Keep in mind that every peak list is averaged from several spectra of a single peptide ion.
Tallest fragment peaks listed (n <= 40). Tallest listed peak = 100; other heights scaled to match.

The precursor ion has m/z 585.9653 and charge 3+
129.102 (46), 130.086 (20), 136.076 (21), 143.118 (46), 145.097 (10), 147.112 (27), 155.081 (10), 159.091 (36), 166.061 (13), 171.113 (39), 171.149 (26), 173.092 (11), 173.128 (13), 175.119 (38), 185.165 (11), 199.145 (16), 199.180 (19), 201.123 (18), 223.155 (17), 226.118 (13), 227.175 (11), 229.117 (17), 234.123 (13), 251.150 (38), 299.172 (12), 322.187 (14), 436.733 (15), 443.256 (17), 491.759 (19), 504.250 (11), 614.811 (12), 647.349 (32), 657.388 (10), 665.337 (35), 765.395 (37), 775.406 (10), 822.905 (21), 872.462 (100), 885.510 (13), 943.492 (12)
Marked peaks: {"147.11": "y1 +K", "251.15": "b2 +LH", "129.10": "y1-H2O", "130.09": "y1-NH3", "201.12": "y4-NH3^2", "665.34": "y11-H2O^2", "223.16": "a2", "136.08": "imm. Y", "159.09": "imm. W"}
ID: LHSAWLN[Deamidated]SHYQTGLK
ID confidence: 0.60

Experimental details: Sampled organism(s): Escherichia coli. The spectra were recorded with HCD fragmentation.